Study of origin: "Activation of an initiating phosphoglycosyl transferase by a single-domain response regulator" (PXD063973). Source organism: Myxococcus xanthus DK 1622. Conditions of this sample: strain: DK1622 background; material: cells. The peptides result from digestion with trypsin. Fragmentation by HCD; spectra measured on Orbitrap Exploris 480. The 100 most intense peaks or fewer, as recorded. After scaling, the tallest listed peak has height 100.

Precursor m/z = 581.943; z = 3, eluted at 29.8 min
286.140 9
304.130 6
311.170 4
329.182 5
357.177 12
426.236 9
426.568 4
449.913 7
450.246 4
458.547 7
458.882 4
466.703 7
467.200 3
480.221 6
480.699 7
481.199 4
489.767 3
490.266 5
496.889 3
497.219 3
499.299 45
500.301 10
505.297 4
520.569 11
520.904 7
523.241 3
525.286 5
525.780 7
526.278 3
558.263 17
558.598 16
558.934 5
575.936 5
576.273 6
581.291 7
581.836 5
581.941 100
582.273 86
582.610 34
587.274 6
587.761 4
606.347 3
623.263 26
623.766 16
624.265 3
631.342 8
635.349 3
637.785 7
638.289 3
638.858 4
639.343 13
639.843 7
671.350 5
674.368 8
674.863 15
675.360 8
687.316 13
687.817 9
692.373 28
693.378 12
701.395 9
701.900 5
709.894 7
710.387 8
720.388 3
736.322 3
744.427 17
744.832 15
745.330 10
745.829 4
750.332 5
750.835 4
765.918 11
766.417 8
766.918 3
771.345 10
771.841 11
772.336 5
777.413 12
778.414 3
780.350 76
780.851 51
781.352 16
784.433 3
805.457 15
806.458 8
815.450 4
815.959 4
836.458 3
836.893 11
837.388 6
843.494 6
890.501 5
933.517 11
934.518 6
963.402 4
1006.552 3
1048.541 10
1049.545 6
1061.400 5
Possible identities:
#1 ALADVWEHLGDPVQR with a calcium ion in place of two protons (+37.947 Da) (unlocalised)	90%
Protein: Tetratricopeptide repeat protein (MXAN_3218, Q1D7F6)
Observed mass: 1742.807 Da
Fragment assignments: 286.140 [internal-ADV] | 480.699 [b8(2+)] | 481.199 [b8(2+) 13C] | 496.889 [y12(3+)] | 497.219 [y12(3+) 13C] | 499.299 [y4] | 500.301 [y4 13C] | 520.569 [y13(3+)] | 520.904 [y13(3+) 13C] | 558.263 [y14(3+)] | 558.598 [y14(3+) 13C] | 558.934 [y14(3+) 13C2] | 575.936 [precursor-H2O(3+)] | 576.273 [precursor-NH3(3+)] | 581.941 [precursor(3+)] | 582.273 [precursor(3+) 13C] | 582.610 [precursor(3+) 13C2] | 623.263 [b11(2+)] | 623.766 [b11(2+) 13C] | 624.265 [b11(2+) 13C2] | 637.785 [y10(2+)] | 638.289 [y10(2+) 13C] | 671.350 [y6] | 687.316 [y11(2+)] | 687.817 [y11(2+) 13C] | 736.322 [y12-NH3(2+)] | 744.832 [y12(2+)] | 745.330 [y12(2+) 13C] | 745.829 [y12(2+) 13C2] | 771.345 [y13-H2O(2+)] | 771.841 [y13-NH3(2+)] | 772.336 [y13-NH3(2+) 13C] | 780.350 [y13(2+)] | 780.851 [y13(2+) 13C] | 781.352 [y13(2+) 13C2] | 784.433 [y7] | 836.893 [y14(2+)] | 837.388 [y14(2+) 13C]